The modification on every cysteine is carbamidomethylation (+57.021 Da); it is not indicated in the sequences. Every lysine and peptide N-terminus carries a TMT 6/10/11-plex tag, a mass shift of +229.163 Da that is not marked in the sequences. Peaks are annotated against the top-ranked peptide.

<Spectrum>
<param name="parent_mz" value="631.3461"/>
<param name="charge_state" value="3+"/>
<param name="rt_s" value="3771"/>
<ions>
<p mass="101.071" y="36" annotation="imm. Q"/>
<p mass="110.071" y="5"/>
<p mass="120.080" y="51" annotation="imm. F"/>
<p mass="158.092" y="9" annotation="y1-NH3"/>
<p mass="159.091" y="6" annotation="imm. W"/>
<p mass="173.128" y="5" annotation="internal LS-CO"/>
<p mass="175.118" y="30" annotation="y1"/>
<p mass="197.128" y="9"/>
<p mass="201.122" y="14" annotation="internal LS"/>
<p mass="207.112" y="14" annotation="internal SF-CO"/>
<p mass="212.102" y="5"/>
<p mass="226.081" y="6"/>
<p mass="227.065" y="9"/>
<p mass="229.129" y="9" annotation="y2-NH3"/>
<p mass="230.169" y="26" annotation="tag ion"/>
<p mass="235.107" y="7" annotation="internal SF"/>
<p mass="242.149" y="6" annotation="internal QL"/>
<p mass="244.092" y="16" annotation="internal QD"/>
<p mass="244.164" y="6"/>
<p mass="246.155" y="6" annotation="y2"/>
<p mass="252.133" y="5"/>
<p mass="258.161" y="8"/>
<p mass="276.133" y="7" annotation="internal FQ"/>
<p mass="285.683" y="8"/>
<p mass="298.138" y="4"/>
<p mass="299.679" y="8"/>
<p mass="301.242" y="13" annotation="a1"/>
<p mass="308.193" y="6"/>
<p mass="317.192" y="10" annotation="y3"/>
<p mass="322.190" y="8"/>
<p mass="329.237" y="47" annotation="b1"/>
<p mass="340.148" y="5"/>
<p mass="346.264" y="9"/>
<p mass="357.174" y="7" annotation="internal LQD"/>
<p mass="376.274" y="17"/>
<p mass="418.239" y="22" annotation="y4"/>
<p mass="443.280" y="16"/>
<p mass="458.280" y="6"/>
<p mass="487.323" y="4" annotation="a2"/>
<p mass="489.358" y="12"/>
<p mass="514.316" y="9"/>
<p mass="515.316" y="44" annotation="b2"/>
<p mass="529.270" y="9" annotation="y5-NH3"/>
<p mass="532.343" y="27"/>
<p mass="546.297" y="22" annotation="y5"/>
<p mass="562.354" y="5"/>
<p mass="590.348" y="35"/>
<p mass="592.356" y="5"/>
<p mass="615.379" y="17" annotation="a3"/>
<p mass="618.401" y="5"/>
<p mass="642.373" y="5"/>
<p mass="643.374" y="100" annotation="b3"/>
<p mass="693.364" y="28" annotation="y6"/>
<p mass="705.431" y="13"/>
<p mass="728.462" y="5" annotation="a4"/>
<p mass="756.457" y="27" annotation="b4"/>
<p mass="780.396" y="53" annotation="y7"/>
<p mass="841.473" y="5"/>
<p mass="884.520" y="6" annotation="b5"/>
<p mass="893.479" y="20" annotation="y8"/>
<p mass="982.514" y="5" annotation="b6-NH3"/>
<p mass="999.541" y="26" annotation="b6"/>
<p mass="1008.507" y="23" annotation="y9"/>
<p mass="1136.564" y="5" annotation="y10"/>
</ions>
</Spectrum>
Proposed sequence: VWQLQDLSFQTAAR [99%]
Formula: C83[13C]4H135N22[15N]O24
Calculated mass: 1891.0155 Da
Error: +0.5 ppm
Bond coverage: 13 of 13
Protein match: UDP-glucose:glycoprotein glucosyltransferase 1 (UGGT1, Q9NYU2)
Likely also present: AAAFPPGFSISEIK (3+), giving y1 376.274, b3 443.280, y2 489.358, b4 590.348, y3 618.401, y4 705.431, b7 841.473

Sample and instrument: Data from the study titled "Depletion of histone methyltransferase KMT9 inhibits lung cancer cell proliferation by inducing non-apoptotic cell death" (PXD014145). The sample material stems from Homo sapiens. Cells lysed in RapiGest/HEPES, reduced (DTT), alkylated (iodoacetamide), two-step trypsin digestion, iST desalting, TMT-10plex labelling, high-pH reversed-phase fractionation; nanoLC C18 on Q Exactive Plus, DDA top-10. The sample: strain: A549; material: cells; time: 3 days after transfection; medium: DMEM with 10% fetal calf serum; mixed conditions: siControl and siKMT9alpha knock-down, 4 replicates each. Peptides were generated by digestion with trypsin. Peptide fragmentation: HCD.